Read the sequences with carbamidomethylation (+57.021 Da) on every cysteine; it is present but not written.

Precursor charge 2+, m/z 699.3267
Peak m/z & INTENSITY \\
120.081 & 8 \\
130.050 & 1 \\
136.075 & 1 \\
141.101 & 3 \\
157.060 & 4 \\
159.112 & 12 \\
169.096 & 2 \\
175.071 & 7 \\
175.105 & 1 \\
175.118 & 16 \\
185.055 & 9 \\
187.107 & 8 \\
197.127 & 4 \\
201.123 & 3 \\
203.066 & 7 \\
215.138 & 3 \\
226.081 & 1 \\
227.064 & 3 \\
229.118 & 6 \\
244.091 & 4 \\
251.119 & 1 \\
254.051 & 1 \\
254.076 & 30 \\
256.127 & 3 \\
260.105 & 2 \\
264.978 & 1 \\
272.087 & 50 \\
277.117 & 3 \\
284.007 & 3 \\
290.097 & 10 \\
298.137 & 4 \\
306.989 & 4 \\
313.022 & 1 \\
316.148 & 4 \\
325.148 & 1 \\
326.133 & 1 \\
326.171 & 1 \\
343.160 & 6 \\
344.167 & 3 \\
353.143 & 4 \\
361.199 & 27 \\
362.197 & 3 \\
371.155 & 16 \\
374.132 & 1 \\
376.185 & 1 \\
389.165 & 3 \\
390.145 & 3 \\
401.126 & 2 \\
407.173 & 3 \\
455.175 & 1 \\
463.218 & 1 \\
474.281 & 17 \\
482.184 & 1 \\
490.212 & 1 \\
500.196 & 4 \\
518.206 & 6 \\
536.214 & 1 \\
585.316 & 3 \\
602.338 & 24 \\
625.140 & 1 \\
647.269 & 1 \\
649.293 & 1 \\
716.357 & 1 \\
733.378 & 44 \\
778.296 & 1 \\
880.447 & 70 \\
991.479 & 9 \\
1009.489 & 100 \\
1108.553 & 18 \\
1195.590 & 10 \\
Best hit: DSSVEFMQIWR (confidence 99%)
Modifications: none | Molecular formula: C62H92N16O19S | Calculated mass: 1396.6445 Da | Error: -4.1 ppm | Matched intensity: 84% | From protein: Secretagogin (SCGN, O76038) | Measured neutral mass: 1396.639 Da | Residues the ladder does not order: D1-S2
Ion assignments:
* 1009.489 = y7
* 880.447 = y6
* 272.087 = b3-H2O
* 733.378 = y5
* 361.199 = y2
* 602.338 = y4
* 1108.553 = y8
* 474.281 = y3
* 371.155 = b4-H2O
* 175.118 = y1
* 159.112 = int. SV-CO
* 1195.590 = y9
* 290.097 = b3
* 185.055 = b2-H2O
* 991.479 = y7-H2O
* 187.107 = int. SV
* 120.081 = imm F
* 175.071 = a2
* 203.066 = b2
* 229.118 = int. VE
* 518.206 = b5
* 316.148 = int. SVE
* 298.137 = int. SVE-H2O
* 500.196 = b5-H2O
* 585.316 = y4-NH3
* 389.165 = b4
* 344.167 = y2-NH3
* 407.173 = int. FMQ
* 277.117 = int. EF
* 201.123 = int. VE-CO
* 169.096 = int. SV-H2O
* 260.105 = int. MQ
* 647.269 = b6-H2O
* 376.185 = int. VEF
* 716.357 = y5-NH3
* 536.214 = int. EFMQ
* 490.212 = a5
* 463.218 = int. SVEF

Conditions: The analysed material came from Homo sapiens. Note that fragmentation was by HCD.